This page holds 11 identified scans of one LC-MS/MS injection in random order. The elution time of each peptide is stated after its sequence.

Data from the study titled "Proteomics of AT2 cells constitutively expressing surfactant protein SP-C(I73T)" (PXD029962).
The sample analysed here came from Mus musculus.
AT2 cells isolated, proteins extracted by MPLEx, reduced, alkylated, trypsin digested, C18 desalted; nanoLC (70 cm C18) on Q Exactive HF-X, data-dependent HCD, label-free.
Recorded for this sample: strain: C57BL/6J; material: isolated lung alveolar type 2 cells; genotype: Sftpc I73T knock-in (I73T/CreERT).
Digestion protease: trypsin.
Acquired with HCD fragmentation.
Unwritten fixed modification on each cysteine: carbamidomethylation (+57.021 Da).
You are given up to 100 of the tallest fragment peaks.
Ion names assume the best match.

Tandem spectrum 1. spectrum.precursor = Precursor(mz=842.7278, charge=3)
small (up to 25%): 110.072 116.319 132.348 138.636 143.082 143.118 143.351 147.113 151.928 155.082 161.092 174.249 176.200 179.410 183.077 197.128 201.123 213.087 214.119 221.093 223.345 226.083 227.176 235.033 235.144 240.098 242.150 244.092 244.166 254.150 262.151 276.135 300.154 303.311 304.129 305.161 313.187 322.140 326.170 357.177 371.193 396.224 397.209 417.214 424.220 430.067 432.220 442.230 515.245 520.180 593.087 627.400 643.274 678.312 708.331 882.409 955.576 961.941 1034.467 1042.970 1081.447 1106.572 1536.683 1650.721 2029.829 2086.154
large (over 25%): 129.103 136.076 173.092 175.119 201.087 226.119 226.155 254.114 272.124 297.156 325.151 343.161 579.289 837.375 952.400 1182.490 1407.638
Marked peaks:
* 175.119 = y1 +R
* 432.220 = y3 +QE
* 579.289 = y4 +F
* 708.331 = y5 +E
* 837.375 = y6 +E
* 952.400 = y7 +D
* 1081.447 = y8 +E
* 1182.490 = y9 +T
* 1407.638 = y11 +PK
* 1536.683 = y12 +E
* 1650.721 = y13 +N
* 882.409 = y14++ +L
* 1042.970 = y17++ +YGT
* 201.087 = b2 +EA
* 272.124 = b3 +A
* 343.161 = b4 +A
* 442.230 = b5 +V
* 1034.467 = y17-NH3++
* 183.077 = b2-H2O
* 254.114 = b3-H2O
* 325.151 = b4-H2O
* 424.220 = b5-H2O
* 173.092 = a2
* 143.082 = AA internal
* 214.119 = AAA internal
* 221.093 = YG internal
* 226.083 = NE-H2O internal
* 226.155 = PK internal
* 242.150 = AAV internal
* 244.092 = NE internal
* 276.135 = FQ internal
* 304.129 = YGT-H2O internal
* 313.187 = AAAV internal
* 322.140 = YGT internal
* 357.177 = LNE internal
* 136.076 = Y immonium
ID: EAAAVYGTLNEPKTEDEEFQER
Est. probability: 99%
Eluted at 64.6 min

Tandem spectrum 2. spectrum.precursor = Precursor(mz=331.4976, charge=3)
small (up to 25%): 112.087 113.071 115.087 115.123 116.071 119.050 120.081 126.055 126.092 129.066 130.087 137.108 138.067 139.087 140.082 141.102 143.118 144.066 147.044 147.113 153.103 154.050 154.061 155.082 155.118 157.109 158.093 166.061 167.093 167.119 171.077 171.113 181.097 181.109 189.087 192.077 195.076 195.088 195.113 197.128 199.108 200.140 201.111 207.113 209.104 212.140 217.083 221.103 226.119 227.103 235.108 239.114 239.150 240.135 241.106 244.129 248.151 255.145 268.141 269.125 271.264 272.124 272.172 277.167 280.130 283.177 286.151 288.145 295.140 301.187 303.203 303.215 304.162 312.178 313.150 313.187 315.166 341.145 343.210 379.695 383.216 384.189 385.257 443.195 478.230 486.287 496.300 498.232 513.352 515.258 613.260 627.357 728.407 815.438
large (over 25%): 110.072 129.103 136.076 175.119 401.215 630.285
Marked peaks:
* 175.119 = y1 +R
* 304.162 = y2 +E
* 401.215 = y3 +P
* 201.111 = y3++
* 515.258 = y4 +N
* 630.285 = y5 +D
* 379.695 = y6++ +K
* 235.108 = b2 +YA
* 478.230 = b4 +KD
* 157.109 = y1-H2O
* 158.093 = y1-NH3
* 286.151 = y2-H2O
* 384.189 = y3-NH3
* 498.232 = y4-NH3
* 613.260 = y5-NH3
* 207.113 = a2
* 315.166 = AKD internal
* 341.145 = NPE internal
* 112.087 = R-NH3 immonium
* 136.076 = Y immonium
ID: YAKDNPER
Est. probability: 90%
Eluted at 5.9 min

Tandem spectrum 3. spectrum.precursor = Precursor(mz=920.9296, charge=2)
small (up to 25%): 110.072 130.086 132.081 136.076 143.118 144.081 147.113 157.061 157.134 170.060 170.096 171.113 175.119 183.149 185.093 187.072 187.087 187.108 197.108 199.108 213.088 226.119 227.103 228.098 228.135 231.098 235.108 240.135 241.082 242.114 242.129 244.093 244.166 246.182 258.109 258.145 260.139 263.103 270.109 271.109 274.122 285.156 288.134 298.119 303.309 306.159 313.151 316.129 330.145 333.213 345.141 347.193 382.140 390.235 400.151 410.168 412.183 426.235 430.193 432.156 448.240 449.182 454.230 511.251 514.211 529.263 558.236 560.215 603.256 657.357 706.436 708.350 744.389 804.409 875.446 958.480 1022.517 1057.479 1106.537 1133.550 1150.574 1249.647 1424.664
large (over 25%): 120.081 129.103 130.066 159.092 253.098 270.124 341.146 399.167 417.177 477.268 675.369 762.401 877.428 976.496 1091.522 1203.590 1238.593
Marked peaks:
* 147.113 = y1 +K
* 246.182 = y2 +V
* 333.213 = y3 +S
* 390.235 = y4 +G
* 477.268 = y5 +S
* 675.369 = y7 +PT
* 762.401 = y8 +S
* 877.428 = y9 +D
* 976.496 = y10 +V
* 1091.522 = y11 +D
* 1238.593 = y12 +F
* 1424.664 = y13 +W
* 288.134 = b2 +WT
* 417.177 = b3 +E
* 603.256 = b4 +W
* 129.103 = y1-H2O
* 130.086 = y1-NH3
* 657.357 = y7-H2O
* 744.389 = y8-H2O
* 958.480 = y10-H2O
* 270.124 = b2-H2O
* 399.167 = b3-H2O
* 260.139 = a2
* 171.113 = PT-CO internal
* 185.093 = SP internal
* 187.108 = SV internal
* 199.108 = PT internal
* 213.088 = TE-H2O internal
* 231.098 = TE internal
* 235.108 = FD-CO internal
* 263.103 = FD internal
* 298.119 = EW-H2O internal
* 316.129 = EW internal
* 430.193 = PTSGS internal
* 449.182 = WFD internal
* 529.263 = PTSGSV internal
* 120.081 = F immonium
* 159.092 = W immonium
ID: WTEWFDVDSPTSGSVK
Est. probability: 99%
Looks chimeric with: STGEAFVQFASQEIAEK [z=2] - y3 347.193, y7 804.409, y8 875.446, y9 1022.517, y10 1150.574, y11 1249.647
Eluted at 106.0 min

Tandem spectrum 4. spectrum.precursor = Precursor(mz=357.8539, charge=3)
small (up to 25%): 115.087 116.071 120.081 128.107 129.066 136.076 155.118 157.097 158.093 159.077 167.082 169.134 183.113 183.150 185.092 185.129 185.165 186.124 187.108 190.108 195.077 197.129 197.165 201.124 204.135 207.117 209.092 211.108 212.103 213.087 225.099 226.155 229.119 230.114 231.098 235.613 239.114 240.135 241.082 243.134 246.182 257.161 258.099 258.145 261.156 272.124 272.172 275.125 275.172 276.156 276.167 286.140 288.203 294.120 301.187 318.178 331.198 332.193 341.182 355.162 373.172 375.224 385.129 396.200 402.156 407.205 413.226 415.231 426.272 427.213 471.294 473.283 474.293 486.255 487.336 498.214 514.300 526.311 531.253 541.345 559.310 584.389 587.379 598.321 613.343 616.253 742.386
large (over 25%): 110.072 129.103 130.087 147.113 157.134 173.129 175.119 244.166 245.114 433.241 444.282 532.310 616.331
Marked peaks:
* 175.119 = y1 +R
* 276.167 = y2 +T
* 413.226 = y3 +H
* 207.117 = y3++
* 526.311 = y4 +L
* 613.343 = y5 +S
* 742.386 = y6 +E
* 201.124 = b2 +TV
* 158.093 = y1-NH3
* 396.200 = y3-NH3
* 427.213 = y7-H2O++
* 183.113 = b2-H2O
* 173.129 = a2
* 110.072 = H immonium
ID: TVEESLHTR
Est. probability: 99%
Looks chimeric with: ALVTGAGK [z=2] - y1 147.113, b2 185.129, y2 204.135, y3 275.172, y4 332.193, y5 433.241, y6 532.310
Eluted at 15.2 min

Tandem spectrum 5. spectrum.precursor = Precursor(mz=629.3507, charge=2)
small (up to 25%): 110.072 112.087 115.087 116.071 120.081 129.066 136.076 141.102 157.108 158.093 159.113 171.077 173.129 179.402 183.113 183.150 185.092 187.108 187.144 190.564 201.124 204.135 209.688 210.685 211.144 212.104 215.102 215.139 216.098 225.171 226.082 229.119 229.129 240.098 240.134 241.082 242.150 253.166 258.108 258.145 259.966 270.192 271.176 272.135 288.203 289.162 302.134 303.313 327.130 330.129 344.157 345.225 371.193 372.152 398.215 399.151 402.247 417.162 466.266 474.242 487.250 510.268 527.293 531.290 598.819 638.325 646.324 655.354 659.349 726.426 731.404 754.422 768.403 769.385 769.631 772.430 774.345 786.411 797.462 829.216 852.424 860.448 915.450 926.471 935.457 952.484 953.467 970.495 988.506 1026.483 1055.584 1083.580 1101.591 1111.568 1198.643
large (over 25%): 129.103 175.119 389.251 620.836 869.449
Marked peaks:
* 175.119 = y1 +R
* 288.203 = y2 +L
* 389.251 = y3 +T
* 731.404 = y6 +QVD
* 860.448 = y7 +E
* 988.506 = y8 +Q
* 1101.591 = y9 +L
* 270.192 = b2 +RL
* 527.293 = b4 +QE
* 655.354 = b5 +Q
* 754.422 = b6 +V
* 869.449 = b7 +D
* 970.495 = b8 +T
* 1083.580 = b9 +L
* 157.108 = y1-H2O
* 158.093 = y1-NH3
* 271.176 = y2-NH3
* 487.250 = y4-NH3
* 253.166 = b2-NH3
* 510.268 = b4-NH3
* 638.325 = b5-NH3
* 852.424 = b7-NH3
* 952.484 = b8-H2O
* 953.467 = b8-NH3
* 726.426 = a6
* 1055.584 = a9
* 620.836 = prec-NH3++
* 187.108 = VD-CO internal
* 187.144 = TL-CO internal
* 215.102 = VD internal
* 215.139 = TL internal
* 240.098 = QE-H2O internal
* 242.150 = LQ internal
* 258.108 = QE internal
* 371.193 = LQE internal
* 112.087 = R-NH3 immonium
ID: RLQEQVDTLR
Est. probability: 99%
Eluted at 28.6 min

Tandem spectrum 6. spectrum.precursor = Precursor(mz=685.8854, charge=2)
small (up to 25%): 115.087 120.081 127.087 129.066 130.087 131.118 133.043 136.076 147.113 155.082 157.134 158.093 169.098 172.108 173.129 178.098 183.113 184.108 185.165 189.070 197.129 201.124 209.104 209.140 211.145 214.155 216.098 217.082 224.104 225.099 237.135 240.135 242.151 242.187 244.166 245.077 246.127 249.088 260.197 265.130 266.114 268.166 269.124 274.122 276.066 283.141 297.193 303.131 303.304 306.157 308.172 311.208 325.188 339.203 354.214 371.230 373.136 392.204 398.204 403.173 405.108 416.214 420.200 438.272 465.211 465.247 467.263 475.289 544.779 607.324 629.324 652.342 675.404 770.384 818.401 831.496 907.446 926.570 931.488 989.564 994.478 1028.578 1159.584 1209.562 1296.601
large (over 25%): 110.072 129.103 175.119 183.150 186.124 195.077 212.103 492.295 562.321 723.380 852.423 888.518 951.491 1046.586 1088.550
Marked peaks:
* 147.113 = y1 +K
* 260.197 = y2 +I
* 475.289 = y4 +SQ
* 562.321 = y5 +S
* 675.404 = y6 +L
* 831.496 = y8 +GV
* 888.518 = y9 +G
* 989.564 = y10 +T
* 1046.586 = y11 +G
* 212.103 = b3 +GGP
* 325.188 = b4 +L
* 129.103 = y1-H2O
* 130.087 = y1-NH3
* 242.187 = y2-H2O
* 371.230 = y3-NH3
* 1028.578 = y11-H2O
* 465.247 = b6-H2O
* 184.108 = a3
* 297.193 = a4
* 216.098 = GTG internal
* 268.166 = GPL internal
* 303.131 = SSQ internal
* 416.214 = LSSQ internal
ID: GGPLGTGGVLSSQIK
Est. probability: 99%
Eluted at 76.9 min

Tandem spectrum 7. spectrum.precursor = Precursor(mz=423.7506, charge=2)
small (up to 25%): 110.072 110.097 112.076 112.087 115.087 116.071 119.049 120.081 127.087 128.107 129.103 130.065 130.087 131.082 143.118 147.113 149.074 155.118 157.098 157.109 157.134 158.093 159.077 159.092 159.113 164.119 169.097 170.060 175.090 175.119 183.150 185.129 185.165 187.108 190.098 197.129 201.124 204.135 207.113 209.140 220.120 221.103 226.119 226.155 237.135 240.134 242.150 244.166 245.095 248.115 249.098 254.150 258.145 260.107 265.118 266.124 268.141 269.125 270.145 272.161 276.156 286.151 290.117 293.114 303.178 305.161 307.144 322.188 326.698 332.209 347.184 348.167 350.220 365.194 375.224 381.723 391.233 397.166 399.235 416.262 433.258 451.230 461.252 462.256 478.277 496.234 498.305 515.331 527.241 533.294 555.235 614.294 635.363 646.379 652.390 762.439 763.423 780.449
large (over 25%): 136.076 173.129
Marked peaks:
* 147.113 = y1 +K
* 276.156 = y2 +E
* 375.224 = y3 +V
* 462.256 = y4 +S
* 533.294 = y5 +A
* 646.379 = y6 +I
* 201.124 = b2 +SL
* 129.103 = y1-H2O
* 130.087 = y1-NH3
* 258.145 = y2-H2O
* 173.129 = a2
* 254.150 = IAS-H2O internal
* 272.161 = IAS internal
ID: SLIASVEK
Est. probability: 99%
Looks chimeric with: TVSAMQHVLQR [z=3] - y1 175.119, y2 303.178, y3 416.262, y4 515.331, y5 652.390, y6 780.449
Eluted at 45.0 min

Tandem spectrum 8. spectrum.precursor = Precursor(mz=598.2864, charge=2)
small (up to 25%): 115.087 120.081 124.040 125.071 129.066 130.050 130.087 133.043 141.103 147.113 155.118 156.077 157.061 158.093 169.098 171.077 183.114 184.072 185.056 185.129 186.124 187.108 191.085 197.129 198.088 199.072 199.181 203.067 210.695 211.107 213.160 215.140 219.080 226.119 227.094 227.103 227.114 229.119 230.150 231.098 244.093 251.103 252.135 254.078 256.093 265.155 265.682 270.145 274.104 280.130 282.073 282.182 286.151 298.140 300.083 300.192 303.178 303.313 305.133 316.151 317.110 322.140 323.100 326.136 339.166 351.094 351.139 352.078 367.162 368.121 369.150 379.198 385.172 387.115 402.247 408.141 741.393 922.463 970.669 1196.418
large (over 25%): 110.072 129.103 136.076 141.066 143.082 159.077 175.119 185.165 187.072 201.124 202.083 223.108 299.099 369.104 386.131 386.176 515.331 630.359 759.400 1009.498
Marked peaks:
* 175.119 = y1 +R
* 303.178 = y2 +Q
* 402.247 = y3 +V
* 515.331 = y4 +L
* 630.359 = y5 +D
* 759.400 = y6 +E
* 922.463 = y7 +Y
* 1009.498 = y8 +S
* 187.072 = b2 +GE
* 274.104 = b3 +S
* 158.093 = y1-NH3
* 286.151 = y2-NH3
* 741.393 = y6-H2O
* 256.093 = b3-H2O
* 159.077 = a2
* 408.141 = YED internal
* 136.076 = Y immonium
ID: GESYEDLVQR
Est. probability: 99%
Eluted at 51.5 min

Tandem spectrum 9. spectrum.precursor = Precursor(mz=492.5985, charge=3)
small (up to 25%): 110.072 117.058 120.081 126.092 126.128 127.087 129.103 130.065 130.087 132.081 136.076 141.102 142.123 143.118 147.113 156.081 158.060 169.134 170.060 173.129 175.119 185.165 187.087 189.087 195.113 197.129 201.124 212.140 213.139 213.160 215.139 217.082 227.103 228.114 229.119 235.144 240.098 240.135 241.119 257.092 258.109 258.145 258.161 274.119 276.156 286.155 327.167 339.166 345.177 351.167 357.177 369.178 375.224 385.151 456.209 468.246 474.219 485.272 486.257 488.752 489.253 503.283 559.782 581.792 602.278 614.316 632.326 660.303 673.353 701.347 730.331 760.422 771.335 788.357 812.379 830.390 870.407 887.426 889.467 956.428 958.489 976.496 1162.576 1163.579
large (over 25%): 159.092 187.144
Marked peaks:
* 147.113 = y1 +K
* 276.156 = y2 +E
* 375.224 = y3 +V
* 503.283 = y4 +Q
* 632.326 = y5 +E
* 760.422 = y6 +K
* 889.467 = y7 +E
* 976.496 = y8 +S
* 488.752 = y8++
* 1162.576 = y9 +W
* 581.792 = y9++
* 215.139 = b2 +TL
* 129.103 = y1-H2O
* 130.087 = y1-NH3
* 258.145 = y2-H2O
* 485.272 = y4-H2O
* 486.257 = y4-NH3
* 614.316 = y5-H2O
* 958.489 = y8-H2O
* 197.129 = b2-H2O
* 187.144 = a2
* 185.165 = LV-CO internal
* 189.087 = SE-CO internal
* 201.124 = VE-CO internal
* 213.160 = LV internal
* 217.082 = SE internal
* 229.119 = VE internal
* 240.098 = EQ-H2O internal
* 258.109 = EQ internal
* 258.161 = VW-CO internal
* 274.119 = WS internal
* 286.155 = VW internal
* 327.167 = SEK-H2O internal
* 339.166 = EQV-H2O internal
* 345.177 = SEK internal
* 357.177 = EQV internal
* 474.219 = SEKE internal
* 159.092 = W immonium
* 1163.579 = y9 M+1
ID: TLVWSEKEQVEK
Est. probability: 99%
Eluted at 47.5 min

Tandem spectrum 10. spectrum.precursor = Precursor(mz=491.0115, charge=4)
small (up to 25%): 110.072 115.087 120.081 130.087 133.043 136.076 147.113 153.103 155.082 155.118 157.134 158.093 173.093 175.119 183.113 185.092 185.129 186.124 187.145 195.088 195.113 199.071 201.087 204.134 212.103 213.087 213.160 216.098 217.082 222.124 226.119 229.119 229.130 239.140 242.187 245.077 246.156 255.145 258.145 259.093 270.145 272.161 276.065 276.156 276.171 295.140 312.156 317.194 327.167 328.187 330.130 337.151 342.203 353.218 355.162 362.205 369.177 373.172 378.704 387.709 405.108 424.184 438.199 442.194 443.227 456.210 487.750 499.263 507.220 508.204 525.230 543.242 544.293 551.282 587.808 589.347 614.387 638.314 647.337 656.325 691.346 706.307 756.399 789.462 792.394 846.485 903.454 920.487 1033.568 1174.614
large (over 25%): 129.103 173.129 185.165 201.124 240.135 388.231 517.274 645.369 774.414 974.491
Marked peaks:
* 175.119 = y1 +R
* 246.156 = y2 +A
* 317.194 = y3 +A
* 388.231 = y4 +A
* 517.274 = y5 +E
* 645.369 = y6 +K
* 774.414 = y7 +E
* 387.709 = y7++
* 903.454 = y8 +E
* 974.491 = y9 +A
* 487.750 = y9++
* 544.293 = y10++ +L
* 1174.614 = y11 +S
* 587.808 = y11++
* 258.145 = b2 +EK
* 373.172 = b3 +D
* 158.093 = y1-NH3
* 229.130 = y2-NH3
* 499.263 = y5-H2O
* 756.399 = y7-H2O
* 378.704 = y7-H2O++
* 443.227 = y8-H2O++
* 240.135 = b2-H2O
* 355.162 = b3-H2O
* 456.210 = b4-H2O
* 656.325 = b6-H2O
* 272.161 = SLA internal
* 330.130 = AEE internal
ID: EKDTLSLSLAEEKEAAAR
Est. probability: 99%
Looks chimeric with: LVEVIKTPMTSQK [z=3] - y1 147.113, b2 213.160, b3 342.203, y3 362.205, y6 691.346, y7 792.394, y8 920.487, y9 1033.568
Eluted at 59.8 min

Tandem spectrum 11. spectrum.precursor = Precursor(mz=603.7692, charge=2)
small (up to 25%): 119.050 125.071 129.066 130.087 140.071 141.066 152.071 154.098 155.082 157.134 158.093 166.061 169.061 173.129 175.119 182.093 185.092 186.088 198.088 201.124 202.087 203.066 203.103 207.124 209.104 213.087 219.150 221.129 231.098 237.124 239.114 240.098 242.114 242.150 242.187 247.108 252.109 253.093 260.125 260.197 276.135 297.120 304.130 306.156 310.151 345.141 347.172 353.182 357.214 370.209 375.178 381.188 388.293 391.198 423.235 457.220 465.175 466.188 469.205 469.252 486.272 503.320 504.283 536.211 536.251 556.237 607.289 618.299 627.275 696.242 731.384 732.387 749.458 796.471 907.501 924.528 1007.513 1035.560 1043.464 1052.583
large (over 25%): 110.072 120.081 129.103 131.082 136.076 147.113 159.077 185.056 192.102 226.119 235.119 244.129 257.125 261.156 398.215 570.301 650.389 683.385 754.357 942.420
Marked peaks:
* 175.119 = y1 +R
* 536.251 = y4 +MTE
* 607.289 = y5 +A
* 754.357 = y6 +F
* 942.420 = y8 +GM
* 1043.464 = y9 +T
* 158.093 = y1-NH3
* 247.108 = b2-H2O
* 304.130 = b3-H2O
* 237.124 = a2
* 120.081 = F immonium
* 136.076 = Y immonium
ID: YTGMFAMTER
Est. probability: 99%
Looks chimeric with: SATENAAIQQLITAHNK [z=3] - y1 147.113, b2 159.077, b3 260.125, y2 261.156, y3 398.215, y4 469.252, y5 570.301, y6 683.385, y7 796.471, y8 924.528, y9 1052.583
Eluted at 75.9 min